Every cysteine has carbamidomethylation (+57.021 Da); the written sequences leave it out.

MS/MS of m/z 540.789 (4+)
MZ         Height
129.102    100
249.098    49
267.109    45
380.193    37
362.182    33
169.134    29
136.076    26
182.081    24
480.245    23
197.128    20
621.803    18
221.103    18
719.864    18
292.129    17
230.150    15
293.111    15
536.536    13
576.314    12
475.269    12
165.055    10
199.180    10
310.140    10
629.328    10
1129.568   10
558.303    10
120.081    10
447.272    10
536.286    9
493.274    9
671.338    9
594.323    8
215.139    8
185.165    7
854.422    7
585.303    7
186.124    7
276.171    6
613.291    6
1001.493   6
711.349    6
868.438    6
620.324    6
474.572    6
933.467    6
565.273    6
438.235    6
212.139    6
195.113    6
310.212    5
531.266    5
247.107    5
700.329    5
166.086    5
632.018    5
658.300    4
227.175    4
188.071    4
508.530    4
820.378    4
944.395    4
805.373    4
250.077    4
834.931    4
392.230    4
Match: EHLITKPVLGKDEDFKQY 99%
Explained intensity: 67%; Bond coverage: 14 of 17; Protein: Bifunctional glutamate/proline--tRNA ligase (EPRS1, P07814); Location: 627-644; Precursor neutral mass: 2159.127 Da
Assignments: 120.081 immonium F, 136.076 immonium Y, 169.134 int. PV-CO, 182.081 y1+, 186.124 int. GK, 197.128 int. PV, 199.180 int. LI-CO, 212.139 int. TK-H2O, 215.139 int. IT, 227.175 int. LI, 230.150 int. TK, 249.098 b2-H2O+, 267.109 b2+, 276.171 int. FK, 292.129 y2-H2O+, 293.111 y2-NH3+, 310.140 y2+, 310.212 int. PVL, 362.182 b3-H2O+, 380.193 b3+, 438.235 y3+, 475.269 b4-H2O+, 480.245 y12+++, 493.274 b4+, 508.530 y17++++, 536.286 parent-H2O++++, 536.536 parent-NH3++++, 576.314 b5-H2O+, 585.303 y4+, 594.323 b5+, 613.291 y10-NH3++, 621.803 y10++, 632.018 y16+++, 671.338 y11++, 700.329 y5+, 711.349 y12-NH3++, 719.864 y12++, 944.395 y7+

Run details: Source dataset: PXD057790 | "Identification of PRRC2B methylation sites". Organism: Homo sapiens. Sample details: strain: HEK 293T; extract: chymotrypsin digest. Proteolytic enzyme: chymotrypsin. Fragment spectra were generated by HCD and measured on Q Exactive.